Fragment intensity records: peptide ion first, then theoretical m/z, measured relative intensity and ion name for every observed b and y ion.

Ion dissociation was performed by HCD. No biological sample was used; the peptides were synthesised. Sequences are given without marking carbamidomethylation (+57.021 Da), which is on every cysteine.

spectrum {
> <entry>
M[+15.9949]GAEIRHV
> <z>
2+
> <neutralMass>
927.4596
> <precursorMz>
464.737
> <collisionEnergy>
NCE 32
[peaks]
- 118.086:18 <y1>
- 205.064:60 <b2>
- 255.145:30 <y2>
- 276.101:30 <b3>
- 337.668:6 <b6++>
- 362.709:10 <y6++>
- 391.219:21 <y7++>
- 405.144:10 <b4>
- 406.198:13 <b7++>
- 411.246:48 <y3>
- 524.330:86 <y4>
- 653.373:95 <y5>
- 674.329:11 <b6>
- 724.410:75 <y6>
- 781.432:100 <y7>
}

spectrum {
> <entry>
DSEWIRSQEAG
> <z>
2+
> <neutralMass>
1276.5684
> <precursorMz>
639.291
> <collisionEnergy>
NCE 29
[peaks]
- 147.076:46 <y2>
- 203.066:31 <b2>
- 276.119:10 <y3>
- 332.109:52 <b3>
- 394.190:2 <b6++>
- 437.706:2 <b7++>
- 473.741:3 <y8++>
- 491.210:4 <y5>
- 501.736:8 <b8++>
- 518.188:37 <b4>
- 566.257:27 <b9++>
- 601.775:5 <b10++>
- 631.272:12 <b5>
- 647.311:95 <y6>
- 760.395:100 <y7>
- 787.373:29 <b6>
- 874.405:10 <b7>
- 946.474:91 <y8>
- 1002.464:43 <b8>
- 1075.517:19 <y9>
- 1131.506:61 <b9>
}

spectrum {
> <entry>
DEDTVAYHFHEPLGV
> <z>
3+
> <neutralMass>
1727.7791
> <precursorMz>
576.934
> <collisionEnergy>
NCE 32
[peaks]
- 118.086:32 <y1>
- 175.108:57 <y2>
- 245.077:100 <b2>
- 288.192:13 <y3>
- 360.104:20 <b3>
- 385.245:76 <y4>
- 461.151:15 <b4>
- 468.240:5 <y8++>
- 514.287:7 <y5>
- 549.772:6 <y9++>
- 585.291:17 <y10++>
- 608.257:7 <b10++>
- 631.257:2 <b6>
- 634.825:11 <y11++>
- 651.346:10 <y6>
- 672.778:13 <b11++>
- 685.349:15 <y12++>
- 721.305:12 <b12++>
- 742.862:28 <y13++>
- 798.414:7 <y7>
- 807.383:2 <y14++>
- 935.473:16 <y8>
- 1098.537:10 <y9>
- 1169.574:14 <y10>
- 1268.642:2 <y11>
- 1344.549:4 <b11>
}

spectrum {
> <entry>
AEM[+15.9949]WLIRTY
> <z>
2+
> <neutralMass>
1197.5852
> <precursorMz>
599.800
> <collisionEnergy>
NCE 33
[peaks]
- 182.081:14 <y1>
- 201.087:75 <b2>
- 283.129:10 <y2>
- 348.122:35 <b3>
- 439.230:64 <y3>
- 499.760:6 <y7++>
- 534.202:7 <b4>
- 552.314:86 <y4>
- 647.286:6 <b5>
- 665.398:100 <y5>
- 851.477:90 <y6>
- 916.471:7 <b7>
- 998.513:45 <y7>
}

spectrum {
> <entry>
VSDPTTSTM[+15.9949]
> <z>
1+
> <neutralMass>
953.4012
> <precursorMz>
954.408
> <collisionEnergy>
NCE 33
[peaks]
- 166.053:39 <y1>
- 267.101:73 <y2>
- 302.135:15 <b3>
- 354.133:32 <y3>
- 455.181:37 <y4>
- 500.235:15 <b5>
- 601.283:27 <b6>
- 653.281:100 <y6>
- 688.315:16 <b7>
- 789.362:9 <b8>
}

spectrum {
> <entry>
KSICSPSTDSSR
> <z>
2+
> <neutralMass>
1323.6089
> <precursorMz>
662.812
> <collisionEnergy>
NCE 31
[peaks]
- 175.119:12 <y1>
- 216.134:22 <b2>
- 329.218:26 <b3>
- 349.183:44 <y3>
- 489.249:14 <b4>
- 498.706:6 <y9++>
- 555.248:6 <y10++>
- 576.281:14 <b5>
- 598.764:8 <y11++>
- 652.290:5 <y6>
- 749.342:100 <y7>
- 836.374:99 <y8>
- 976.440:19 <b9>
- 996.405:94 <y9>
- 1109.489:50 <y10>
- 1196.521:100 <y11>
}